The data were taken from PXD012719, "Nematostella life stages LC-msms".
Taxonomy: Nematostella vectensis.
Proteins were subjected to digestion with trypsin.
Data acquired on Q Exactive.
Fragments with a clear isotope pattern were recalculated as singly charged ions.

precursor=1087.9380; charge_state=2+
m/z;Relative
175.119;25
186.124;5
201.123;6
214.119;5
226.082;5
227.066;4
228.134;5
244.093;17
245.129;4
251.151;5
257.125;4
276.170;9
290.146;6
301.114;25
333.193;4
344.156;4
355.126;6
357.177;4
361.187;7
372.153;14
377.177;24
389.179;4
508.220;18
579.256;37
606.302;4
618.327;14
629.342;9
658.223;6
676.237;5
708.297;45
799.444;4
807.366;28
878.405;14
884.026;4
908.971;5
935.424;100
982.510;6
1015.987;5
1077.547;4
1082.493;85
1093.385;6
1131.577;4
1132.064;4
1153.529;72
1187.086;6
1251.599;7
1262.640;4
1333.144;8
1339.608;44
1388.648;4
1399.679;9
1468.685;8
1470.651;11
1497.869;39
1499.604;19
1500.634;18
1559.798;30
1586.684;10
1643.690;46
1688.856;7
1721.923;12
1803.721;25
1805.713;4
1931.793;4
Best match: DQGAC(+57.02)GSC(+57.02)WAFGAVEAMSDR, probability 0.99
Molecular formula: C88H131N27O32S3
Precursor mass error: -0.1 ppm
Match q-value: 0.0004
Neutral mass: 2173.861 Da
Order not shown by the fragments: D1-Q2
Fragment assignments: 175.119: y1 | 226.082: b2-18 | 227.066: b2-17 | 228.134: internal-GAV | 244.093: b2 | 257.125: internal-QGA | 290.146: y2 | 301.114: b3 | 344.156: a4 | 355.126: b4-17 | 357.177: internal-GAVE | 372.153: b4 | 377.177: y3 | 508.220: y4 | 579.256: y5 | 658.223: b7-18 | 676.237: b7 | 708.297: y6 | 807.366: y7 | 878.405: y8 | 935.424: y9 | 1082.493: y10 | 1093.385: b10 | 1153.529: y11 | 1339.608: y12 | 1586.684: y14 | 1643.690: y15 | 1803.721: y16 | 1931.793: y18